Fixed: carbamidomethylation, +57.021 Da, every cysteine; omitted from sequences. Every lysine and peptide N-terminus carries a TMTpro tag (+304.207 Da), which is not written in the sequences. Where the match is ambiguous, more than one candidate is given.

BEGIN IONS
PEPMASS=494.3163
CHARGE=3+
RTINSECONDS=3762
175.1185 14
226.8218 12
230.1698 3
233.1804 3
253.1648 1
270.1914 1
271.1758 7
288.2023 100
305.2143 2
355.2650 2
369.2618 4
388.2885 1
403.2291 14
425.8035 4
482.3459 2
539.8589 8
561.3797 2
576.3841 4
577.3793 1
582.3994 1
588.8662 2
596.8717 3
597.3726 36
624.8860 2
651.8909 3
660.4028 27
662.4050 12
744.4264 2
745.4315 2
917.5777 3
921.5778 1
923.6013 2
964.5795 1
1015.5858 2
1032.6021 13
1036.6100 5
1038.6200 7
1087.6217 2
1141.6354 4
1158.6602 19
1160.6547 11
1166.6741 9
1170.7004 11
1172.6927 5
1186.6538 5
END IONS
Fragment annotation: 288.2023: y2 | 597.3726: b5^2 | 403.2291: y3 | 175.1185: y1 | 539.8589: b4^2 | 271.1758: y2-NH3 | 369.2618: b1^2 | 425.8035: b2^2 | 305.2143: cleaved tag | 482.3459: b3^2 | 744.4264: y6 | 270.1914: y2-H2O
Proposed sequence: KILDDLR [99%]
Formula: C54[13C]14H119N13[15N]4O18
Monoisotopic mass: 1479.9270 Da
Mass error: +0.0 ppm
Backbone bonds with an ion: 6 of 6
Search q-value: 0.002
Observed mass: 1479.927 Da
Order not shown by the fragments: none

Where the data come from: Protein digestion was performed with trypsin. Measurements were performed with Orbitrap Fusion Lumos as the instrument.